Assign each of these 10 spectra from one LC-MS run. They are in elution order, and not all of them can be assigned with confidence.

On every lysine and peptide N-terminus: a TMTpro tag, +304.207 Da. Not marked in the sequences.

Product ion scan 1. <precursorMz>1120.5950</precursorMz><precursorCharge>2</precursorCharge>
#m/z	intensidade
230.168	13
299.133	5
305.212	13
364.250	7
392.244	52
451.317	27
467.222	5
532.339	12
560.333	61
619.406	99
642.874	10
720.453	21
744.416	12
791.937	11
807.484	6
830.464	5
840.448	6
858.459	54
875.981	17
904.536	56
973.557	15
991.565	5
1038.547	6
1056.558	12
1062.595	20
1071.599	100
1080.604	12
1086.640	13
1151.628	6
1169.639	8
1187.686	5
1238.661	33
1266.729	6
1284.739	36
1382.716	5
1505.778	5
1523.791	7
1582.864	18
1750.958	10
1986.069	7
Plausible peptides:
1) SPAPSNPTLS[+79.9663]PSTPAK 0.99
Backbone bonds with an ion: 11 of 15
Neutral mass: 2239.175 Da
Residues whose order the peaks leave open: P2-A3, P4-S5, P7-T8, P14-A15
Marked peaks:
internal PSN 299.13
tag ion 305.21
a1 364.25
b1 392.24
y1 451.32
internal PAPSN 467.22
a3 532.34
b3 560.33
y3 619.41
y10-H3PO4^2 642.87
y4 720.45
b5 744.42
y13-H3PO4^2 791.94
y5 807.48
a6 830.46
b6-H2O 840.45
b6 858.46
y15-H3PO4^2 875.98
y6 904.54
y7-H3PO4 973.56
b8-H2O 1038.55
b8 1056.56
parent-H3PO4^2 1071.60
y8-H3PO4 1086.64
b9-H2O 1151.63
b9 1169.64
y9-H3PO4 1187.69
b10-H3PO4 1238.66
y10-H3PO4 1284.74
y10 1382.72
b13-H3PO4 1523.79
y13-H3PO4 1582.86
y15-H3PO4 1750.96

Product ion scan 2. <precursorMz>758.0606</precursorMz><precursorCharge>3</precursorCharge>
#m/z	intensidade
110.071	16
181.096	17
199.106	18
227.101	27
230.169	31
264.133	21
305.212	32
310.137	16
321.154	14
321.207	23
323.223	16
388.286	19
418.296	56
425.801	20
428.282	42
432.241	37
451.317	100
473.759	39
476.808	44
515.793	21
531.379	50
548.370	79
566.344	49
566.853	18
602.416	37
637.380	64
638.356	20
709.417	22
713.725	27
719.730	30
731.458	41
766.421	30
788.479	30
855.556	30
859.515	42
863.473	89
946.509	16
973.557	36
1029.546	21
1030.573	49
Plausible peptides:
1) IIAEGANGPTT[+79.9663]PEADK 0.95
Backbone bonds with an ion: 13 of 15
Neutral mass: 2271.160 Da
Residues whose order the peaks leave open: P9-T11
Marked peaks:
internal PT-H2O 181.10
internal PT 199.11
internal PE 227.10
tag ion 305.21
b1 418.30
y5^2 432.24
y1 451.32
y6-H3PO4^2 473.76
b2 531.38
y2 566.34
b3 602.42
y3 637.38
b4 731.46
y4 766.42
b5 788.48
b6 859.52
y5 863.47
y6-H3PO4 946.51
b7 973.56
b8 1030.57

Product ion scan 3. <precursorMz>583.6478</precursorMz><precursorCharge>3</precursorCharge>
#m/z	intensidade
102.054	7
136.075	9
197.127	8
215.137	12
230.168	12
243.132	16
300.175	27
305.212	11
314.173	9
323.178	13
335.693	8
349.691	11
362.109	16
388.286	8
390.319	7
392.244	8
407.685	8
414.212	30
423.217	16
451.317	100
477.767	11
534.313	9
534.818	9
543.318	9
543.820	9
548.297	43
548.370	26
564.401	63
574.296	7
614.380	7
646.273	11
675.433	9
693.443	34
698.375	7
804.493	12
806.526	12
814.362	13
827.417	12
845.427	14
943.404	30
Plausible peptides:
1) SSS[+79.9663]PAELELK 0.70
2) SS[+79.9663]SPAELELK 0.30
These differ only in where the modification sits.
Neutral mass: 1747.922 Da
Marked peaks (best match):
immonium E 102.05
internal EL-CO 215.14
internal EL 243.13
tag ion 305.21
b1 392.24
y1 451.32
y7-NH3^2 543.82
b3-H3PO4 548.30
y2 564.40
b3 646.27
y3-H2O 675.43
y3 693.44
y4 806.53
b5 814.36
b6-H3PO4 845.43
b6 943.40

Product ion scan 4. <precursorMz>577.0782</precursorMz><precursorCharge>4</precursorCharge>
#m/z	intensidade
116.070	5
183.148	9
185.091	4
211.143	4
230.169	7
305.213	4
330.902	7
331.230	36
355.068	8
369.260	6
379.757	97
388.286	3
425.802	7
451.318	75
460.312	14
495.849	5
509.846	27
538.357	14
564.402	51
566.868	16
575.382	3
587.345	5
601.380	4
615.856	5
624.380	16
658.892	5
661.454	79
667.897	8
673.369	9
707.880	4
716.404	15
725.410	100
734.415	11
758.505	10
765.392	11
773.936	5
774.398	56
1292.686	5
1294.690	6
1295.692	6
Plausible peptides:
1) KLS[+79.9663]VGGDSDPPLK 0.99
Backbone bonds with an ion: 9 of 12
Neutral mass: 2304.284 Da
Residues whose order the peaks leave open: S3-G5, S8-D9
Marked peaks:
internal PL-CO 183.15
internal PL 211.14
tag ion 305.21
y3^2 331.23
b1^2 369.26
y4^2 379.76
b2^2 425.80
y1 451.32
b3-H3PO4^2 460.31
b4-H3PO4^2 509.85
b5-H3PO4^2 538.36
y2 564.40
b6-H3PO4^2 566.87
b5^2 587.35
b6^2 615.86
b7-H3PO4^2 624.38
y3 661.45
b8-H3PO4^2 667.90
b7^2 673.37
b8-H2O^2 707.88
b9-H3PO4^2 725.41
y4 758.51
b9-H2O^2 765.39
b10-H3PO4^2 773.94
b9^2 774.40

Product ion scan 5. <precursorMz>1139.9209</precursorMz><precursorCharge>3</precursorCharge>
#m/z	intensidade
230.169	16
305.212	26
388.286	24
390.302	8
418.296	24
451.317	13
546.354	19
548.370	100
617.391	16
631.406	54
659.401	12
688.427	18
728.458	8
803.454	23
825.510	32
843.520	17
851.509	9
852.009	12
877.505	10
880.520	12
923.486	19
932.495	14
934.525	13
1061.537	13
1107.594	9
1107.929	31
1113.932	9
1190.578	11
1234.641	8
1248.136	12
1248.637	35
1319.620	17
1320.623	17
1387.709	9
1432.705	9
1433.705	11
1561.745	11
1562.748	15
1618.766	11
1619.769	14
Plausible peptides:
1) LQAADEEEELEGPPSYKPPT[+79.9663]PK 0.99
Backbone bonds with an ion: 15 of 21
Neutral mass: 3416.741 Da
Residues whose order the peaks leave open: P13-K17, P18-T20
Marked peaks:
tag ion 305.21
a1 390.30
b1 418.30
y1 451.32
b2 546.35
y2 548.37
b3 617.39
y3-H3PO4 631.41
b4 688.43
y4-H3PO4 728.46
b5 803.45
y5-H3PO4 825.51
y10-H3PO4^2 851.51
y10-H3PO4^2+i 852.01
internal PPSYK 877.51
y5 923.49
b6 932.50
b7 1061.54
b8 1190.58
b17^2 1248.14
b9 1319.62
b9+i 1320.62
y20-H3PO4^2 1387.71
b10 1432.71
b10+i 1433.71
b11 1561.75
b11+i 1562.75
b12 1618.77
b12+i 1619.77

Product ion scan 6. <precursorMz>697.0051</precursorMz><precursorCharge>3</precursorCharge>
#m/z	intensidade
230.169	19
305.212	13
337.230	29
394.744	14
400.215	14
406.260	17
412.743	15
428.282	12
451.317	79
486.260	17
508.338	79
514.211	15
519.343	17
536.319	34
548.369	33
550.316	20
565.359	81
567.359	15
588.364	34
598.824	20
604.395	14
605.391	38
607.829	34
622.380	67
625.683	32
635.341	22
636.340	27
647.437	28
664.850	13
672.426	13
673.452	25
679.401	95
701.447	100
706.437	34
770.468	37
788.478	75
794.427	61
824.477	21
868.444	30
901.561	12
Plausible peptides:
1) TLS[+79.9663]ISLS[+79.9663]EDGGGGK 0.98
Backbone bonds with an ion: 8 of 13
Neutral mass: 2087.993 Da
Residues whose order the peaks leave open: S3-E8
Marked peaks:
tag ion 305.21
b1 406.26
y1 451.32
y2 508.34
b2 519.34
y3 565.36
b3-H3PO4 588.36
y4 622.38
y5 679.40
b4-H3PO4 701.45
b5-H3PO4 788.48
y6 794.43
b5-H2O 868.44
b6-H3PO4 901.56

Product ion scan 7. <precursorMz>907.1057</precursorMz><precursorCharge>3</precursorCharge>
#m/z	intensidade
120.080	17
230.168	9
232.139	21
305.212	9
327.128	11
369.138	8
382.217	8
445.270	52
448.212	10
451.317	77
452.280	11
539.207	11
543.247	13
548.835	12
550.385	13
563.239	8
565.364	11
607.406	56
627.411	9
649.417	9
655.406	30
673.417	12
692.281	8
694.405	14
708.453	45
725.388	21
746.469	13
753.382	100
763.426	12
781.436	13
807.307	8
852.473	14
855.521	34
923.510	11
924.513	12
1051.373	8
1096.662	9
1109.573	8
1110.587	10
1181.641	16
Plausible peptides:
1) GT[+79.9663]PIPDSSSTLAS[+79.9663]GEFTGVK 0.80
Neutral mass: 2718.295 Da
Marked peaks:
immonium F 120.08
tag ion 305.21
b2-H3PO4 445.27
y1 451.32
b2 543.25
y2 550.39
y3 607.41
b4-H3PO4 655.41
y4 708.45
a4 725.39
b4 753.38
y5 855.52
y9-H3PO4 1181.64

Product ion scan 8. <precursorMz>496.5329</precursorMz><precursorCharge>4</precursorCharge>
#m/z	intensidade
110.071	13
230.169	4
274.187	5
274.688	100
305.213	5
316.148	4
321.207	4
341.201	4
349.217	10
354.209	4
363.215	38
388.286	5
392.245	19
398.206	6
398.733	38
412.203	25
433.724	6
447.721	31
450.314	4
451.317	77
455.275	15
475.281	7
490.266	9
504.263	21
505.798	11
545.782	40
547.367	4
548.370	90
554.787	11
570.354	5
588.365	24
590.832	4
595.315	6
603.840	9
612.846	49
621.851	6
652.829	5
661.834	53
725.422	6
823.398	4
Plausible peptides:
1) TS[+79.9663]LHALTVDLPK 0.50
2) T[+79.9663]SLHALTVDLPK 0.45
These differ only in where the modification sits.
Neutral mass: 1982.102 Da
Marked peaks (best match):
immonium H 110.07
y2^2 274.69
tag ion 305.21
internal TVD 316.15
b4-H3PO4^2 363.22
b5-H3PO4^2 398.73
b4^2 412.20
b5^2 447.72
y1 451.32
b6-H3PO4^2 455.28
b2-H3PO4 475.28
b6^2 504.26
b7-H3PO4^2 505.80
b7-H2O^2 545.78
y2 548.37
b7^2 554.79
b3-H3PO4 588.37
b8-H2O^2 595.32
b9-H3PO4^2 612.85
b9-H2O^2 652.83
b9^2 661.83
b4-H3PO4 725.42
b4 823.40

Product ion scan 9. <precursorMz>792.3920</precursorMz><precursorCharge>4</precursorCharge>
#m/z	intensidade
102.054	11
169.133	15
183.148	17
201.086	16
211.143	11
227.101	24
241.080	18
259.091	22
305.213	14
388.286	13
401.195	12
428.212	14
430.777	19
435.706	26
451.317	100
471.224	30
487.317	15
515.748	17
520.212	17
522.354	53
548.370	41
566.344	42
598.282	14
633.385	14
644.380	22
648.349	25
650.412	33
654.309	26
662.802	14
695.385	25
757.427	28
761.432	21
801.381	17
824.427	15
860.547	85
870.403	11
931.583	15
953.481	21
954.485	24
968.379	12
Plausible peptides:
1) T[+79.9663]VS[+79.9663]FSAAEEAPVPEPSTAAPLQAK 0.90
Backbone bonds with an ion: 7 of 23
Neutral mass: 3165.539 Da
Residues whose order the peaks leave open: T1-V12, P13-E14, P15-A18, P20-L21
Marked peaks:
immonium E 102.05
internal PL-CO 183.15
internal AE 201.09
internal PL 211.14
internal PE 227.10
internal EE-H2O 241.08
internal EE 259.09
tag ion 305.21
internal PSTAA 428.21
y5^2 430.78
y1 451.32
b2-H3PO4 487.32
y2 522.35
y3-NH3 633.39
y10^2 644.38
y3 650.41
b3-H3PO4 654.31
y12^2 757.43
b4-H3PO4 801.38
y5 860.55
y6 931.58
b5-H2O 968.38

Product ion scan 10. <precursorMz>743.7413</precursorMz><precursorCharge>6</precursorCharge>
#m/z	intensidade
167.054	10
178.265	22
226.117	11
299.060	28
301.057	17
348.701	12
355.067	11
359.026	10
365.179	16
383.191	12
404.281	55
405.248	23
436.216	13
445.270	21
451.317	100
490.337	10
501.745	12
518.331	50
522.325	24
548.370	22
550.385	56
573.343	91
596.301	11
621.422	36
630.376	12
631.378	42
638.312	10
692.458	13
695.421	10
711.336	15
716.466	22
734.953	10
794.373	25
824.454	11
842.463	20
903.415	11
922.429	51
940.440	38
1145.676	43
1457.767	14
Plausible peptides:
1) AS[+79.9663]PATQPPPLLPPSTPGPDATVVGSAPTPLLPPSATAAVK 0.90
Backbone bonds with an ion: 9 of 39
Neutral mass: 4456.404 Da
Residues whose order the peaks leave open: A1-A4, T5-Q6, P7-L11, P12-T28, P29-L31, P32-T36
Marked peaks:
internal QP 226.12
internal PPST 383.19
internal PPPL 405.25
b2-H3PO4 445.27
y1 451.32
internal PPPLL 518.33
internal PTPLL 522.33
y2 550.39
y9^2 573.34
y3 621.42
y4 692.46
b4 711.34
y12^2 734.95
b5-H2O 794.37
b6-H3PO4 842.46
b6-H2O 922.43
b6 940.44
y9 1145.68
b11 1457.77

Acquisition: Phosphoproteomics runs (pSer/pThr/pTyr) of TMT-labelled multiplexed samples, acquired in several TMT batches, each fractionated before LC-MS. Sample details: fraction: 5. enzyme=trypsin. Fragmentation: HCD.